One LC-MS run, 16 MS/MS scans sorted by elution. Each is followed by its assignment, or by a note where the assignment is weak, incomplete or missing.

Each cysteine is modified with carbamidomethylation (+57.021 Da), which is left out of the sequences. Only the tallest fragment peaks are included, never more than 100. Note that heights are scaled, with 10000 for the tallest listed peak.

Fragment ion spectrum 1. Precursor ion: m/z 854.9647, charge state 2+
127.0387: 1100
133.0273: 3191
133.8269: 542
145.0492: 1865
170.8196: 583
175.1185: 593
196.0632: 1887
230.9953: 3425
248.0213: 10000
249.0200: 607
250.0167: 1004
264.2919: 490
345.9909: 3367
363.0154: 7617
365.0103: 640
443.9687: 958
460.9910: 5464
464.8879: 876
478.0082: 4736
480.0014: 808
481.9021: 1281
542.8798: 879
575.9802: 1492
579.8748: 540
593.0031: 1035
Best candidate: none found

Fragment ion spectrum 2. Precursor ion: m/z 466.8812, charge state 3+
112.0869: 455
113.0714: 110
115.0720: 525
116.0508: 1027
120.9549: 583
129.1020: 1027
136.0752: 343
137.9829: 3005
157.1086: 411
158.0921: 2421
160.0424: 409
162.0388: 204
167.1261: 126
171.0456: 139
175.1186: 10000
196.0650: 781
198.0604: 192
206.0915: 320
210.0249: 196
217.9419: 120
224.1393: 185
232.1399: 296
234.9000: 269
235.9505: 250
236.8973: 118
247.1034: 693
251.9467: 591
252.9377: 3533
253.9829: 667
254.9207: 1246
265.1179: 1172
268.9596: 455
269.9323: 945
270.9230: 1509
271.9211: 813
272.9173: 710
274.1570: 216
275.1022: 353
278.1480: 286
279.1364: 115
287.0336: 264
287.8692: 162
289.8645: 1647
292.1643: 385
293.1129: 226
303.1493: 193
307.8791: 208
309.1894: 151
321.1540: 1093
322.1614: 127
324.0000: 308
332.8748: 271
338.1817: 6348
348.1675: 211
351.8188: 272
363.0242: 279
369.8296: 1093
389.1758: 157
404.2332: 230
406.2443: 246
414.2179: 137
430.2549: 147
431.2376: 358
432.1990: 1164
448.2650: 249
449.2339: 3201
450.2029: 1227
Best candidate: unassigned

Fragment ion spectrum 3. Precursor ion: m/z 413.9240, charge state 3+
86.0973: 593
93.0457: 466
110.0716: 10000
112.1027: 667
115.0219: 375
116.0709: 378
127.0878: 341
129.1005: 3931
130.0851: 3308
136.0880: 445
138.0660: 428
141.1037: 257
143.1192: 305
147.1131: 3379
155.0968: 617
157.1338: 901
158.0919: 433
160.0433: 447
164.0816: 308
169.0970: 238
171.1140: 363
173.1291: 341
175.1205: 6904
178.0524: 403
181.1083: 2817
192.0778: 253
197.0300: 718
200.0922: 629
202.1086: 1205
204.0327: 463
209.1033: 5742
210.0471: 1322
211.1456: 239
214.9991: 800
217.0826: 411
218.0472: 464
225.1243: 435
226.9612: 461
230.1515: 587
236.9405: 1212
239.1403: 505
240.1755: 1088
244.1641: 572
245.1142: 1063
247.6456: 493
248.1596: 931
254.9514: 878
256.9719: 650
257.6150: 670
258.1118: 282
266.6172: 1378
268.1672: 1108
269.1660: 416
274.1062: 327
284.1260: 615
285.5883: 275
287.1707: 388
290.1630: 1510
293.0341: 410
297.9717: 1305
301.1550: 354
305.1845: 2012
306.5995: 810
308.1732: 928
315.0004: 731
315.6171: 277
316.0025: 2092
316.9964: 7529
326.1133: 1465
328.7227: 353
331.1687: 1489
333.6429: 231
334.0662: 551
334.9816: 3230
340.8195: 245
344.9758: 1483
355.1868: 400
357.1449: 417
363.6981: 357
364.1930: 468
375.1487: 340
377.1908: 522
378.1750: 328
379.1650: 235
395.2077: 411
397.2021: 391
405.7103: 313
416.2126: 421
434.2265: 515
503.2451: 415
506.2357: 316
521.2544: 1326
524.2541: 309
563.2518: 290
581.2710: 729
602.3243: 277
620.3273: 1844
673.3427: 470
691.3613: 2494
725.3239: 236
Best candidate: no peptide assigned

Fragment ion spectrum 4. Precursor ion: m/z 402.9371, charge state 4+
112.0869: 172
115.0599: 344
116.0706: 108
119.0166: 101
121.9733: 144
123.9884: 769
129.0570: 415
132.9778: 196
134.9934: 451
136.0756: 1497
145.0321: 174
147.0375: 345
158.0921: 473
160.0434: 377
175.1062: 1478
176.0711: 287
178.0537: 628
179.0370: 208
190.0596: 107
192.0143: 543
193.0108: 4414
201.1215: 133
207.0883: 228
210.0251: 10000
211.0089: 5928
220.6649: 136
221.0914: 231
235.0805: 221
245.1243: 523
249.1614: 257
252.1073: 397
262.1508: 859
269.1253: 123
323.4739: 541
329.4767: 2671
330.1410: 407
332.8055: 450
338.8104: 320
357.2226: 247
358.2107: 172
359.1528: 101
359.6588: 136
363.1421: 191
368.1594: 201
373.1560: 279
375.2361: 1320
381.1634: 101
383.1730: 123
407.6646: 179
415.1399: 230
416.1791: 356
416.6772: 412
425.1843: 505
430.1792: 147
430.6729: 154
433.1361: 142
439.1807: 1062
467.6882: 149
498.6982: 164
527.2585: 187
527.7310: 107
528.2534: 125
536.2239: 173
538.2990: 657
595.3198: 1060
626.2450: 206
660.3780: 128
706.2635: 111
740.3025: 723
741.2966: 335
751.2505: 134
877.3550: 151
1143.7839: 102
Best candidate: MSCRQFSSSYLSR
Reliability: very likely, 90%
Peak identities: y(2) at 262.1508, y(3) at 375.2361, y(4) at 538.2990, b(9)^2 at 536.2239, y(1)-NH3 at 158.0921, y(2)-NH3 at 245.1243, y(3)-H2O at 357.2226, y(3)-NH3 at 358.2107, imm(R-NH3) at 112.0869, imm(Y) at 136.0756

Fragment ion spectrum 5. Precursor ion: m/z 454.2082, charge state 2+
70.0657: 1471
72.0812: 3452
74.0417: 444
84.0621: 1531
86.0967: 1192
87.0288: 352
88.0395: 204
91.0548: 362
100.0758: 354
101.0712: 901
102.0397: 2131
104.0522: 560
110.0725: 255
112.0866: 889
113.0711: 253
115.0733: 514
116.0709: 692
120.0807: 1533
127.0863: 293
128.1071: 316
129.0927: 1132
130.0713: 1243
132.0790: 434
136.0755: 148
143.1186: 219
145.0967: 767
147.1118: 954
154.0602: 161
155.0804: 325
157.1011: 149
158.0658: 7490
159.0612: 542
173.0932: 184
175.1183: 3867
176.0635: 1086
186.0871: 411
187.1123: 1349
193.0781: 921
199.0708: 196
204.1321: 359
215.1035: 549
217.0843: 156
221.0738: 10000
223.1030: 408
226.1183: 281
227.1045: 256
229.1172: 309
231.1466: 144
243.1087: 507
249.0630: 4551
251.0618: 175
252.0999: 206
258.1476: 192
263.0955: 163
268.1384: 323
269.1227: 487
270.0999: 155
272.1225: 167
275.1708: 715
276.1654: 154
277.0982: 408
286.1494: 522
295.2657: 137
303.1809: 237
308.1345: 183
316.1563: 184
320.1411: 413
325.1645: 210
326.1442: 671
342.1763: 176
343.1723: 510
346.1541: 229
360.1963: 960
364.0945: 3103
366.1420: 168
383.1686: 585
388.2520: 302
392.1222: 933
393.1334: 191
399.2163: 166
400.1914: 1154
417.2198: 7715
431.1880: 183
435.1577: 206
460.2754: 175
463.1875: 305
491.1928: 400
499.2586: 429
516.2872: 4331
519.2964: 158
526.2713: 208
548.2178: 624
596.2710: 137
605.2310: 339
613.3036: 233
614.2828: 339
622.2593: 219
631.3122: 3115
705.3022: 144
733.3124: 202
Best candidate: unassigned

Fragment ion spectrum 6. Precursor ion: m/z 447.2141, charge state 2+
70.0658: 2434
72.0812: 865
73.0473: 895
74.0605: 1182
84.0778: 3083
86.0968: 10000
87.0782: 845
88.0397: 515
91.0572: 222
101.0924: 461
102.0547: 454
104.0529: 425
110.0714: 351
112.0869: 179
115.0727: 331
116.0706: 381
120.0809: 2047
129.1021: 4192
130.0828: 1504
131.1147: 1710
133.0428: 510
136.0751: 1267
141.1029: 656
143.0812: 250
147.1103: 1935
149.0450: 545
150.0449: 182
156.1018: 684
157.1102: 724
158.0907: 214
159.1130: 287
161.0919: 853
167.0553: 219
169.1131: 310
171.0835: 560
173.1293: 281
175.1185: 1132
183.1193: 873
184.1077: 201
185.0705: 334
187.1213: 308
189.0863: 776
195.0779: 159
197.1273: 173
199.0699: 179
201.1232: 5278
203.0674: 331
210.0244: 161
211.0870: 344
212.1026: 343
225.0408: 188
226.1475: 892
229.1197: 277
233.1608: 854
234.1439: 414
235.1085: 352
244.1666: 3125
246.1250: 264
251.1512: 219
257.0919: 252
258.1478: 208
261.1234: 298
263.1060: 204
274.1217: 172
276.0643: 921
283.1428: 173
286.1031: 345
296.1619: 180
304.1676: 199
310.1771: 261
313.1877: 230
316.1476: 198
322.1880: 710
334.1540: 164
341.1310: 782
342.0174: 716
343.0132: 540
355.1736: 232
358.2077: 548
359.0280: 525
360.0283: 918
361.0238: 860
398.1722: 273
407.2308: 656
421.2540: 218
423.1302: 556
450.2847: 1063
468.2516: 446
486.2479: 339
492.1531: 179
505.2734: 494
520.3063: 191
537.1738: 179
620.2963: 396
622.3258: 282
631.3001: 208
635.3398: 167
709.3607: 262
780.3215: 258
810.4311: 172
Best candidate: LCDFNPK
Reliability: very likely, 85%
Peak identities: y(1) at 147.1103, y(2) at 244.1666, y(3) at 358.2077, y(4) at 505.2734, y(5) at 620.2963, y(6) at 780.3215, b(2) at 274.1217, y(1)-H2O at 129.1021, y(1)-NH3 at 130.0828, a(2) at 246.1250, int CDF at 423.1302, int CDFN at 537.1738, imm(P) at 70.0658, imm(L/I) at 86.0968, imm(D) at 88.0397, imm(F) at 120.0809, imm(C(cam)) at 133.0428

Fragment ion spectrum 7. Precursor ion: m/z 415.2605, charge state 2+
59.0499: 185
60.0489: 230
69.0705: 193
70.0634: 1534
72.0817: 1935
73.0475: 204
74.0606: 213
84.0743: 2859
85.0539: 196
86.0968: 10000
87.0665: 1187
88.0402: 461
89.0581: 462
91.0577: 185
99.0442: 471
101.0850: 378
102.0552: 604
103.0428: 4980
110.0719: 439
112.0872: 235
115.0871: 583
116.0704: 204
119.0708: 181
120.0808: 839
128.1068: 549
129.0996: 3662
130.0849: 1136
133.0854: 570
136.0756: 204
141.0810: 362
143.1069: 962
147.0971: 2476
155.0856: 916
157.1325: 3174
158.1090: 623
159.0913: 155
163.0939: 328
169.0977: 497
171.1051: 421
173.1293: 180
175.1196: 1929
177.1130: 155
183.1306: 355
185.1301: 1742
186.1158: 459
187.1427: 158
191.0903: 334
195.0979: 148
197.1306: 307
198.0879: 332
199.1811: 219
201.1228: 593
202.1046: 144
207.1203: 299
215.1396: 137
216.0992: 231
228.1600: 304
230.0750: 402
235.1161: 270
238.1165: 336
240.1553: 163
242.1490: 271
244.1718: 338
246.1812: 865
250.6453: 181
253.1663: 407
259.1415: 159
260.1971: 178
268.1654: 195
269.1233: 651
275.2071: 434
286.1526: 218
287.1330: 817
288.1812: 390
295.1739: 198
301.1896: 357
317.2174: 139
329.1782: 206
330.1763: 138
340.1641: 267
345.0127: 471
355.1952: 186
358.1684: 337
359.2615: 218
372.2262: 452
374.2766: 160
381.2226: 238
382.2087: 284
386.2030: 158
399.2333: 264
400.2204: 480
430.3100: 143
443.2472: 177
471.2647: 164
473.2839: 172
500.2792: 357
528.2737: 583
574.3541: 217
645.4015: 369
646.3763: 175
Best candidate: LAAGSAIVK
Reliability: near certain, 98%
Peak identities: y(2) at 246.1812, y(3) at 359.2615, y(4) at 430.3100, y(6) at 574.3541, y(7) at 645.4015, b(2) at 185.1301, b(5) at 400.2204, b(6) at 471.2647, y(1)-NH3 at 130.0849, b(4)-H2O at 295.1739, b(5)-H2O at 382.2087, a(2) at 157.1325, a(5) at 372.2262, int AGS-H2O at 198.0879, int AGS at 216.0992, imm(V) at 72.0817, imm(L/I) at 86.0968

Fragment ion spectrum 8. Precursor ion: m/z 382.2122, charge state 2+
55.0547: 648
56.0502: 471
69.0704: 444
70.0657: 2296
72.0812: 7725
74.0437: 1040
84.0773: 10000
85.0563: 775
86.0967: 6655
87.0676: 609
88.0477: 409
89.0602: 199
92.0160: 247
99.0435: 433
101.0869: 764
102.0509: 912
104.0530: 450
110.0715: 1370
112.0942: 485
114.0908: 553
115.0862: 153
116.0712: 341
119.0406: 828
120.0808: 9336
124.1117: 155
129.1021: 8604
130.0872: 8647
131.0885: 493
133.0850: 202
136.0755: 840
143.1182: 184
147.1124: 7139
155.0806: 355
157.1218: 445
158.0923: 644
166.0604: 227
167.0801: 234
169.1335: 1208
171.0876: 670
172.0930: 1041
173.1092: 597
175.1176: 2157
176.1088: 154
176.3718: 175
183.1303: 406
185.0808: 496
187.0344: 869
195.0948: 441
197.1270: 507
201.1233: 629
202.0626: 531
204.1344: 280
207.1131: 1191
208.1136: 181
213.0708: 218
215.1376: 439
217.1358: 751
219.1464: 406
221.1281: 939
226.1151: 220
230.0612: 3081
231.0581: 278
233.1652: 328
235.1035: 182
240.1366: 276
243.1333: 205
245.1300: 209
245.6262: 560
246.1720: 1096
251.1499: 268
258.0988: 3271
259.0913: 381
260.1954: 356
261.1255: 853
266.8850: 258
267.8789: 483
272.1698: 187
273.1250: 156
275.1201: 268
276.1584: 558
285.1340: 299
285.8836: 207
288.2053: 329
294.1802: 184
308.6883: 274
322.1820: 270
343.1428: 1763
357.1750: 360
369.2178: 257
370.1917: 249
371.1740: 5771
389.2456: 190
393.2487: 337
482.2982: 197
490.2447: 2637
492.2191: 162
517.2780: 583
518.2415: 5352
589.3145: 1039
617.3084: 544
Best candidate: not identified

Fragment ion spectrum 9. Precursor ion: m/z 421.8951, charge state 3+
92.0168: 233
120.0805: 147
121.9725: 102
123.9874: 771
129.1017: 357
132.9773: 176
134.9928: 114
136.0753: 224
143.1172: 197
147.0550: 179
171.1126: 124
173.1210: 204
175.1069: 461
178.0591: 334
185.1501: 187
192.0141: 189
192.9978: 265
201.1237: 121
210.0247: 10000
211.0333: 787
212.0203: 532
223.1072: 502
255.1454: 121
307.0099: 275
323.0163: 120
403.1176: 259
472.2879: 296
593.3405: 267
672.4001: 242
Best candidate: AQLVDTADKFR
Reliability: toss-up, 60%
Peak identities: imm(F) at 120.0805

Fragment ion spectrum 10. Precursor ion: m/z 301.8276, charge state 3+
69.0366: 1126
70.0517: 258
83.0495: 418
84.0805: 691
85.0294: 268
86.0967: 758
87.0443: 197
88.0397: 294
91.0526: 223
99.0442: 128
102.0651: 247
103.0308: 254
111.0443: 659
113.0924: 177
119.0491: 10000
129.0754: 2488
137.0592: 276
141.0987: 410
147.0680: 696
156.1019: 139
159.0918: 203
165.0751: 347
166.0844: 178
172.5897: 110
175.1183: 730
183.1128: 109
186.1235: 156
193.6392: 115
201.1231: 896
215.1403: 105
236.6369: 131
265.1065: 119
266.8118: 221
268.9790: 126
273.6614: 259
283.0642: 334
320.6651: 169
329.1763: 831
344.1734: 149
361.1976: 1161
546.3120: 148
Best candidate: DLEGKWR
Reliability: very likely, 95%
Peak identities: y(1) at 175.1183, y(2) at 361.1976, y(4) at 546.3120, y(4)^2 at 273.6614, y(2)-NH3 at 344.1734, y(2)-NH3^2 at 172.5897, y(3)-NH3^2 at 236.6369, y(5)-H2O^2 at 329.1763, a(1) at 88.0397, a(2) at 201.1231, imm(K-NH3) at 84.0805, imm(L/I) at 86.0967, imm(W) at 159.0918

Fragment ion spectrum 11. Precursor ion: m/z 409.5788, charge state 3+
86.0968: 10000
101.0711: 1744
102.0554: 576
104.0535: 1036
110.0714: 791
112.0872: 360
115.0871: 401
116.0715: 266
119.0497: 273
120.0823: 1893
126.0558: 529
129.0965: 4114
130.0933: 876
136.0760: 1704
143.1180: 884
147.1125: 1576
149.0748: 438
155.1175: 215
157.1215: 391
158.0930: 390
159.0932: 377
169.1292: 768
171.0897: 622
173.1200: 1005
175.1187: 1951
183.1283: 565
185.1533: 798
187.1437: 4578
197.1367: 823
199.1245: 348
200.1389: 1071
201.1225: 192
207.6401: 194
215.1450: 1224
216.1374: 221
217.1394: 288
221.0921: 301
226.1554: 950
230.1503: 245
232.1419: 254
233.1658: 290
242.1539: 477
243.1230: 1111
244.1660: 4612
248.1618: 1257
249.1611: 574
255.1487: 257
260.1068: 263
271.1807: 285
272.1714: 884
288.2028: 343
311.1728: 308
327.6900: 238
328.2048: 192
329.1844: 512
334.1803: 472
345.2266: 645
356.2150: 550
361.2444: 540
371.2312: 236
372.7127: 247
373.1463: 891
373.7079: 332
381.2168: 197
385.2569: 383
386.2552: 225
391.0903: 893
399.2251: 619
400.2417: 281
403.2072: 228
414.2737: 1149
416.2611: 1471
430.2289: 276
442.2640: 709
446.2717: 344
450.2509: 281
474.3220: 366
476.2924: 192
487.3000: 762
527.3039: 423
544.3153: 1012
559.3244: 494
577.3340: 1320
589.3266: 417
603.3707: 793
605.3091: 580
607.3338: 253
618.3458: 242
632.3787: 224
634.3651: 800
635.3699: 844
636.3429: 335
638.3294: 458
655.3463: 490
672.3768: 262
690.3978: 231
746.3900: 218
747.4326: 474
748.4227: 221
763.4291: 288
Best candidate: AKEILQQALRG
Reliability: near certain, 99%
Peak identities: y(2) at 232.1419, y(3) at 345.2266, y(4) at 416.2611, y(5) at 544.3153, y(6) at 672.3768, b(2) at 200.1389, b(3) at 329.1844, b(4) at 442.2640, y(5)-NH3 at 527.3039, y(6)-NH3 at 655.3463, b(3)-H2O at 311.1728, a(4) at 414.2737, int EIL at 356.2150, int KEI at 371.2312, imm(L/I) at 86.0968, imm(Q) at 101.0711, imm(E) at 102.0554, imm(R-NH3) at 112.0872

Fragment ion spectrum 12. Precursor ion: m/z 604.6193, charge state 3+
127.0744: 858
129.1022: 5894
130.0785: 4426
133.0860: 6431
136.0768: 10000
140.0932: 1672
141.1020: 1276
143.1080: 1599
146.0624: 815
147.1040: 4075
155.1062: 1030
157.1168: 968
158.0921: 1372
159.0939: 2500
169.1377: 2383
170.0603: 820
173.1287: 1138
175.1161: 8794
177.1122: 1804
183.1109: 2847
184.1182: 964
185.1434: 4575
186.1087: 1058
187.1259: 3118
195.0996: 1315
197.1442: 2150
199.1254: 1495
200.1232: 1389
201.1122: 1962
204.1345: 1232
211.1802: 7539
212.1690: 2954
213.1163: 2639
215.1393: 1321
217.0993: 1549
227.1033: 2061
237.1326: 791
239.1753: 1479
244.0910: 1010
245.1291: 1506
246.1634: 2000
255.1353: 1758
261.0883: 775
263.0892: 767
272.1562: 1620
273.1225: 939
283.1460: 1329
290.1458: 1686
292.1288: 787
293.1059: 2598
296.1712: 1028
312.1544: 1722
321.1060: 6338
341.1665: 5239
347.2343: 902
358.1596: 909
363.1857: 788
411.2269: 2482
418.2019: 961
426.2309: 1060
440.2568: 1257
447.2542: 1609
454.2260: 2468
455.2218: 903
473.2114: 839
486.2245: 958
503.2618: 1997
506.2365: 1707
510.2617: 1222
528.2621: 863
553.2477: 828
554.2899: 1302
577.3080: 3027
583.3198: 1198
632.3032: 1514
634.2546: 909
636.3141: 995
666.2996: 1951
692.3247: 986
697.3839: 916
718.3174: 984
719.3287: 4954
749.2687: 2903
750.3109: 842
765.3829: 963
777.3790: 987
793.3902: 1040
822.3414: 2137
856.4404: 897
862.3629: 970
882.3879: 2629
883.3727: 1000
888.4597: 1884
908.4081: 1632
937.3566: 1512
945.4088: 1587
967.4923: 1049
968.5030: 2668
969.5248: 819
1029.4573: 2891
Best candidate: ETPENLVFYSENVDR
Reliability: near certain, 99%
Peak identities: y(1) at 175.1161, y(2) at 290.1458, y(4) at 503.2618, y(5) at 632.3032, y(6) at 719.3287, y(7) at 882.3879, y(8) at 1029.4573, y(1)-NH3 at 158.0921, y(2)-NH3 at 273.1225, y(3)-H2O^2 at 186.1087, y(4)-NH3 at 486.2245, y(8)-H2O^2 at 506.2365, b(6)-H2O at 666.2996, b(7)-H2O at 765.3829, int PENL at 454.2260, imm(Y) at 136.0768

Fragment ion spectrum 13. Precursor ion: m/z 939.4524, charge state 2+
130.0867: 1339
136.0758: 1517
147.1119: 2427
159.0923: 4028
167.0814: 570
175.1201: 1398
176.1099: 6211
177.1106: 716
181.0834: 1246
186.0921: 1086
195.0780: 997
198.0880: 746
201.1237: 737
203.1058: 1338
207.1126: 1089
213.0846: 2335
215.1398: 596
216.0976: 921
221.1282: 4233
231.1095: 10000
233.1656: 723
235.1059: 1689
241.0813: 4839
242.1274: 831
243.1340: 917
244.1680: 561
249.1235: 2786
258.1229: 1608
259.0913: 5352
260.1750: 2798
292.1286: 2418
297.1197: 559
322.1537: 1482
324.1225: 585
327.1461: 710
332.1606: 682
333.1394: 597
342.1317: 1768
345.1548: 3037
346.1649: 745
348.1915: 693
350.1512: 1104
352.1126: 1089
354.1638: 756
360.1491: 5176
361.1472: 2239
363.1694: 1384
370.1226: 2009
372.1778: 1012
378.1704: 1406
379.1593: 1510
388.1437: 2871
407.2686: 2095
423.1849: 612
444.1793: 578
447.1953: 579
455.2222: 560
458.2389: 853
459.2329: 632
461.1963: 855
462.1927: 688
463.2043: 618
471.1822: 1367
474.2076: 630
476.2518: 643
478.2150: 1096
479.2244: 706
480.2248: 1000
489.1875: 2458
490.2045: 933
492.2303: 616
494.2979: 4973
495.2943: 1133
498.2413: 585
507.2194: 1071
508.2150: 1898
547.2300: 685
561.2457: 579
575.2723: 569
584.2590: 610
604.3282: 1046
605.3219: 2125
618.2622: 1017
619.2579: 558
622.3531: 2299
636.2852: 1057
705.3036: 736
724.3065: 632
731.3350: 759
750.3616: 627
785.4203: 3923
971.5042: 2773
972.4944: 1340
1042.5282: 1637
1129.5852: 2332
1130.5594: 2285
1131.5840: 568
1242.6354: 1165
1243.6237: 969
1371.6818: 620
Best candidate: FTEEELSAWYQSFLK
Reliability: near certain, 99%
Peak identities: y(1) at 147.1119, y(3) at 407.2686, y(4) at 494.2979, y(5) at 622.3531, y(6) at 785.4203, y(7) at 971.5042, y(8) at 1042.5282, y(9) at 1129.5852, y(10) at 1242.6354, y(11) at 1371.6818, b(2) at 249.1235, b(3) at 378.1704, y(1)-NH3 at 130.0867, y(5)-NH3 at 605.3219, b(2)-H2O at 231.1095, b(3)-H2O at 360.1491, b(6)-H2O at 731.3350, a(2) at 221.1282, int SAW-H2O at 327.1461, int SAW at 345.1548, int SFL at 348.1915, int EEL-H2O at 354.1638, int QSF at 363.1694, int EEL at 372.1778, int YQS at 379.1593, int LSAW at 458.2389, int QSFL at 476.2518, imm(Y) at 136.0758, imm(W) at 159.0923

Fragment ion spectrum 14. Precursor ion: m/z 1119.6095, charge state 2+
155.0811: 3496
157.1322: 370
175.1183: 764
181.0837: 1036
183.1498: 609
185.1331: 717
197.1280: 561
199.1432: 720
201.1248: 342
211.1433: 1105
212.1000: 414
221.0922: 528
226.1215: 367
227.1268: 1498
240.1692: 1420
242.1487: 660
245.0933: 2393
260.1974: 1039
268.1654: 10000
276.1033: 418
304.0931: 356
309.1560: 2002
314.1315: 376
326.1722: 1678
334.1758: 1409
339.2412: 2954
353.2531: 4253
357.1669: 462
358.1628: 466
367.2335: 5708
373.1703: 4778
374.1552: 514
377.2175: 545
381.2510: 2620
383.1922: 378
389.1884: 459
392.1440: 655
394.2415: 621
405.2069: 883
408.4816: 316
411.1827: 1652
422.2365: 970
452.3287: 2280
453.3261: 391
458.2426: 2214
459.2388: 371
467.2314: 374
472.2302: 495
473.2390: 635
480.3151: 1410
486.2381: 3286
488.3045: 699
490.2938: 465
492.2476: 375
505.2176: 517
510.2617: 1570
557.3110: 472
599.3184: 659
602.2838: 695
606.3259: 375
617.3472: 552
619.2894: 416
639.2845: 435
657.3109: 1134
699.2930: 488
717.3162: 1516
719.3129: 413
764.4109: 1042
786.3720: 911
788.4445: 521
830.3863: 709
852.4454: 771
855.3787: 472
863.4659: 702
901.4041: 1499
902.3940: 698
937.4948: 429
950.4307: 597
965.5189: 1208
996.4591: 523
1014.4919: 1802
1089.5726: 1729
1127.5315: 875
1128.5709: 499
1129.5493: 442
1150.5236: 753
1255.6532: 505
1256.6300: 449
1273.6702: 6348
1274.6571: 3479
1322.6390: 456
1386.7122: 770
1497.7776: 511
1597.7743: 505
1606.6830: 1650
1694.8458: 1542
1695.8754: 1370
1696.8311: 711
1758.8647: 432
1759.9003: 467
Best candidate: IPGIVPM(+15.99)QIPSPEVFEDLIK
Reliability: near certain, 99%
Peak identities: y(2) at 260.1974, y(4) at 488.3045, y(5) at 617.3472, y(6) at 764.4109, y(7) at 863.4659, y(9) at 1089.5726, y(11) at 1273.6702, y(15) at 1758.8647, b(2) at 211.1433, b(3) at 268.1654, b(4) at 381.2510, b(5) at 480.3151, b(8) at 852.4454, y(11)-H2O at 1255.6532, y(11)-NH3 at 1256.6300, y(13)-NH3 at 1497.7776, a(2) at 183.1498, a(3) at 240.1692, a(4) at 353.2531, int SPE at 314.1315, int PEV at 326.1722, int PGIV at 367.2335, int FED at 392.1440, int PSPE at 411.1827, int PEVF at 473.2390, int PM(+15.99)QI at 486.2381

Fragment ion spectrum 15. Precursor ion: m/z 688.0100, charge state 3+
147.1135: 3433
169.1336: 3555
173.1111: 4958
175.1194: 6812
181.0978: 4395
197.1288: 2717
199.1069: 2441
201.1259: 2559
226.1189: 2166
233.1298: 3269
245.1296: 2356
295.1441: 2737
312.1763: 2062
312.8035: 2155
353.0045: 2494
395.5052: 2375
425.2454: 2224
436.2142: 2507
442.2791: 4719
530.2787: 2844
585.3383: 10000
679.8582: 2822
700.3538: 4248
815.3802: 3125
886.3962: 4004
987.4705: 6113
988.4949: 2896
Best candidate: no reliable match

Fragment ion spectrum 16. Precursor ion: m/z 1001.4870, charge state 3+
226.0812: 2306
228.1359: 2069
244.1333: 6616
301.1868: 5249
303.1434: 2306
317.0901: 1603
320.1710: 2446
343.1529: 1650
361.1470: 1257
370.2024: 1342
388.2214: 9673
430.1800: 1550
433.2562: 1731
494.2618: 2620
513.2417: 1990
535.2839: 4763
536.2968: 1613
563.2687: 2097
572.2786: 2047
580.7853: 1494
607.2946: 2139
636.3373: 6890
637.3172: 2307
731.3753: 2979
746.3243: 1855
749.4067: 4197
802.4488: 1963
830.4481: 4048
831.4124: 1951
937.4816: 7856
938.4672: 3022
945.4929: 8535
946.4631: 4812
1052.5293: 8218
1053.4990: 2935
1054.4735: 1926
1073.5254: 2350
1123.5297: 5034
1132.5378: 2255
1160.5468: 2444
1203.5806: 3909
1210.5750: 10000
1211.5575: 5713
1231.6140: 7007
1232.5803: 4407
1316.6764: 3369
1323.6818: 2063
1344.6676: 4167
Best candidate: unidentified
A peptide near this m/z would explain some peaks: YRLPSNVDQSALSCSLSADGMLTFSGPK [z=3] - y(3) at 301.1868, b(2) at 320.1710, y(4) at 388.2214, b(3) at 433.2562, y(5) at 535.2839, y(6) at 636.3373, b(7) at 830.4481, y(9) at 937.4816, y(12) at 1210.5750, b(11) at 1231.6140

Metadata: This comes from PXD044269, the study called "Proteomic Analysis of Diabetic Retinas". Taxonomy: Mus musculus. The protease here was trypsin. Run on LTQ Orbitrap Velos.